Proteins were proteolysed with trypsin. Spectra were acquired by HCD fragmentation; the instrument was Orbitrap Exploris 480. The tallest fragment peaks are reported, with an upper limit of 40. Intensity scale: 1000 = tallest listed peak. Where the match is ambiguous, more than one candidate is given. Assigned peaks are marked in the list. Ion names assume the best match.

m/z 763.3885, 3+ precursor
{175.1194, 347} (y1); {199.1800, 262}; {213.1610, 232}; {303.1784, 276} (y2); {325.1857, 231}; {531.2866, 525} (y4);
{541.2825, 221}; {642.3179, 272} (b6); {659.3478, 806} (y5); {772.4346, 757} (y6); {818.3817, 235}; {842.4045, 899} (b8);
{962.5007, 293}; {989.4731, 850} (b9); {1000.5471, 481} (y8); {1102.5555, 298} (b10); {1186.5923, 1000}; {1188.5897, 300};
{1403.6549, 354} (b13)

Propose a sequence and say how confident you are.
{"GRTPETAEFLGEDLLQVEQR": 0.99}

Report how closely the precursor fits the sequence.
The calculated value is m/z 763.3888, and the resulting error is -0.3 ppm.